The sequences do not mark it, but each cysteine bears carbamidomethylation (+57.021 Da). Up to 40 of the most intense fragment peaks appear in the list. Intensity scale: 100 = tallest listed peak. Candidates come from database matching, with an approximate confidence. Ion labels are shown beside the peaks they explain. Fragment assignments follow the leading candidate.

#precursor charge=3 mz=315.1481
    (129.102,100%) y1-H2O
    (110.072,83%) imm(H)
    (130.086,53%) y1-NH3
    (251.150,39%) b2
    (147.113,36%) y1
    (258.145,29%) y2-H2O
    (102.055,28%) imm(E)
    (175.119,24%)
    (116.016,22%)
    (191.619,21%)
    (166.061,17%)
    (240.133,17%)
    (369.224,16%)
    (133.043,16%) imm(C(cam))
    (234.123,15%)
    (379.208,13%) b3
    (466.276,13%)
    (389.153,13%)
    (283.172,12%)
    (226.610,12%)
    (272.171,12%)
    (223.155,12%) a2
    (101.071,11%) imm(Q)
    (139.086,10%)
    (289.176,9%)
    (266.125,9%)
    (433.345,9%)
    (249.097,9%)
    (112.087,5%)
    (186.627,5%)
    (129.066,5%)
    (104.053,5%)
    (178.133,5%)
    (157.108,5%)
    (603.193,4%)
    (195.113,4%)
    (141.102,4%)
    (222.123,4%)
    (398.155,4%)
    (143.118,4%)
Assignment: LHQECEK - likely
Neutral mass: 942.422 Da

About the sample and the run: Sampled organism(s): Mus musculus. The enzyme used for digestion was trypsin. Instrument of acquisition: Q Exactive.